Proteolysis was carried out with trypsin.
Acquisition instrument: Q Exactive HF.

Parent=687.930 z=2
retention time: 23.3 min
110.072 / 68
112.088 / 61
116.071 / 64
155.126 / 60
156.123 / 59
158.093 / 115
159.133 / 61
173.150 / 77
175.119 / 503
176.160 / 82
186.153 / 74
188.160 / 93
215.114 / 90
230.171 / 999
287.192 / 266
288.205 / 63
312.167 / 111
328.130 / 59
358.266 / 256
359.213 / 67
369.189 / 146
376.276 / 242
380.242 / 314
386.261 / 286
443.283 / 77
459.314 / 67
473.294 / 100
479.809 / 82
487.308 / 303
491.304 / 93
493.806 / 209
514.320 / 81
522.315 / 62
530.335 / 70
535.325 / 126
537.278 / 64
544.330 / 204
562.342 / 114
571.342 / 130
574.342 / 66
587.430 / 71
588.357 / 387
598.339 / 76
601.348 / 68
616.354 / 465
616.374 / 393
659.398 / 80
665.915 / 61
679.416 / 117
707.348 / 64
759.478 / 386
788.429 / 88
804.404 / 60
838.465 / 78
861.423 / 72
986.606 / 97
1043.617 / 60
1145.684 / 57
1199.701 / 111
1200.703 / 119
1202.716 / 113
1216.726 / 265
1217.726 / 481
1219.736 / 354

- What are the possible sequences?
  (tmt)-K(tmt)GDVQTIR
Confidence in the match: 0.98
Other contenders: none found

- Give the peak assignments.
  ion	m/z
cleaved tag	230.171
y1	175.119
y5	616.374
b3	759.478
b5^2	493.806
b6^2	544.330
b6-H2O^2	535.325
parent-NH3^2	679.416
y1-NH3	158.093
b5	986.606
y7	788.429
b1	587.430
y2	288.205
imm. R-NH3	112.088

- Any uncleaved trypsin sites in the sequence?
  1 altogether: after K1.